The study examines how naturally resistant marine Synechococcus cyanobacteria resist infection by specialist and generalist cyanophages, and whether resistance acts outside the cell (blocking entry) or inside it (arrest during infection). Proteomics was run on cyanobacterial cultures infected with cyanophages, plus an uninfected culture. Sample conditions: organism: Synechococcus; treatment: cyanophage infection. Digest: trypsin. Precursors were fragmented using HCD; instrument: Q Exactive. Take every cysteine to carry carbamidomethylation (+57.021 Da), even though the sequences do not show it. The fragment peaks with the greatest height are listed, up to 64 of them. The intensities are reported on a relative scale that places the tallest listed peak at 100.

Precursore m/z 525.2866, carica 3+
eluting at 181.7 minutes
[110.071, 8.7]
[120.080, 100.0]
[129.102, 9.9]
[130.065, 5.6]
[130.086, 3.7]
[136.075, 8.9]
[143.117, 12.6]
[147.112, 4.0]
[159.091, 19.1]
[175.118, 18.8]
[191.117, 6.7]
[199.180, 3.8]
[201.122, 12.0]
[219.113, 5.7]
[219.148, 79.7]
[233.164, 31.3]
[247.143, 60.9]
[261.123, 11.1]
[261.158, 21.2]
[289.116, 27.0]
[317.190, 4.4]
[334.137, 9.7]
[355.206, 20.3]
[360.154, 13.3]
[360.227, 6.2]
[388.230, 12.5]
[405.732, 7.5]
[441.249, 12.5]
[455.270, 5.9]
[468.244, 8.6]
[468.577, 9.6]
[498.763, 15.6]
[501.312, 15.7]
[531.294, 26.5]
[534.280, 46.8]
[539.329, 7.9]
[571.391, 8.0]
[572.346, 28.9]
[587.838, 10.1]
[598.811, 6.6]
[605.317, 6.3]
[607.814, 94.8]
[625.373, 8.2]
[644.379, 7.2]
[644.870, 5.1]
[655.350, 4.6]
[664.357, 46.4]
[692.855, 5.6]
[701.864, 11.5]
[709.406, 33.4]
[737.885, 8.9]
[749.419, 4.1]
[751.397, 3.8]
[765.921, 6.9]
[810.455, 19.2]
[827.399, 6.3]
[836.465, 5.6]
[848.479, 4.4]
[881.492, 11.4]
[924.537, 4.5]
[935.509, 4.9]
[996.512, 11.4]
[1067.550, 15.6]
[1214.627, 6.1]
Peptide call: VFIFADATHAIAAAR (confidence 99%)
Modifications: none | Calculated mass: 1572.8413 Da | Error: -2.1 ppm | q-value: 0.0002 | Order taken from the database: none
Fragment matches:
- imm F, 120.080
- y12(2+), 607.814
- a2, 219.148
- b2, 247.143
- y11(2+), 534.280
- y13(2+), 664.357
- y7, 709.406
- FI-28 internal, 233.164
- y6, 572.346
- FI internal, 261.158
- y7(2+), 355.206
- y8, 810.455
- y1, 175.118
- y5, 501.312
- y11, 1067.550
- y10(2+), 498.763
- y4, 388.230
- y9(2+), 441.249
- y9, 881.492
- y10, 996.512
- FAD internal, 334.137
- y14(2+), 737.885
- imm H, 110.071
- y8(2+), 405.732
- FA-28 internal, 191.117
- y12-18(2+), 598.811
- b3, 360.227
- y12, 1214.627
- FA internal, 219.113
- y13-18(2+), 655.350
- y3, 317.190